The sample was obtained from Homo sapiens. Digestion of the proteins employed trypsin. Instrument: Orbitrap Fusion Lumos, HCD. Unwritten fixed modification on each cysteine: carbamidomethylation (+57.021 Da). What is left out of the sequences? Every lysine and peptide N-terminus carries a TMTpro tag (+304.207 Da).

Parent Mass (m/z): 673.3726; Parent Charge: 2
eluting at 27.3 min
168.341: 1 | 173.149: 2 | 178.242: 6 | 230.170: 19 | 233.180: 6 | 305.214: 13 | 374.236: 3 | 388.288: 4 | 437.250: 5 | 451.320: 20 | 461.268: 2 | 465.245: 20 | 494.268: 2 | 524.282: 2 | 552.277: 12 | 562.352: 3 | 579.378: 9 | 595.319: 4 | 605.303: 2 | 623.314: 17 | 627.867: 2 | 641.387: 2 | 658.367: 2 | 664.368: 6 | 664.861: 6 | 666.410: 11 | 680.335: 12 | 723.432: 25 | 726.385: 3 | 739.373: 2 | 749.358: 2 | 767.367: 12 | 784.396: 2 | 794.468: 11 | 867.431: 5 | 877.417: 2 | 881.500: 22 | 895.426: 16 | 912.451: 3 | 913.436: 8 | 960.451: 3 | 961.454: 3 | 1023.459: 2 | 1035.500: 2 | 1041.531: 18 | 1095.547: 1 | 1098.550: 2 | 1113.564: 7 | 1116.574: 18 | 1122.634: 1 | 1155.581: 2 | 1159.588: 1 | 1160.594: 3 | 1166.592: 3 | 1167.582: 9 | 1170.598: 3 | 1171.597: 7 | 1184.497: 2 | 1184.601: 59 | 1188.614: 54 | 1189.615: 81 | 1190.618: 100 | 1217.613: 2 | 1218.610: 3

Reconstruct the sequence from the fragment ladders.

Precursor: m/z 673.3726; charge: 2+; neutral mass: 1344.731 Da.

y ladder (C-terminus first), start = water + proton (19.018):
y1 451.320: +432.302 = K(+304.21)
y2 579.378: +128.058 = Q
y3 666.410: +87.032 = S
y4 723.432: +57.022 = G
y5 794.468: +71.036 = A
y6 881.500: +87.032 = S
What remains between the final y ion and the whole peptide (MH+)? 464.24 = C(+57.02) with the terminal +304.21

From the N-terminus, the b series, with one proton (1.007) as its origin:
b1 465.245: +464.238 = C(+57.02) with the terminal +304.21
b2 552.277: +87.032 = S
b3 623.314: +71.037 = A
b4 680.335: +57.021 = G
b5 767.367: +87.032 = S
b6 895.426: +128.059 = Q
The last b ion falls 432.30 short of MH+ minus water, which corresponds to K(+304.21)

The matched peptide reads CSAGSQK and has a calculated mass of 1344.732 Da.

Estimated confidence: 99%
Ions assigned:
  305.214 cleaved tag
  437.250 a1
  451.320 y1
  465.245 b1
  524.282 a2
  552.277 b2
  562.352 y2-NH3
  579.378 y2
  595.319 a3
  605.303 b3-H2O
  623.314 b3
  664.368 precursor-H2O²⁺
  664.861 precursor-NH3²⁺
  666.410 y3
  680.335 b4
  723.432 y4
  739.373 a5
  749.358 b5-H2O
  767.367 b5
  794.468 y5
  867.431 a6
  877.417 b6-H2O
  881.500 y6
  895.426 b6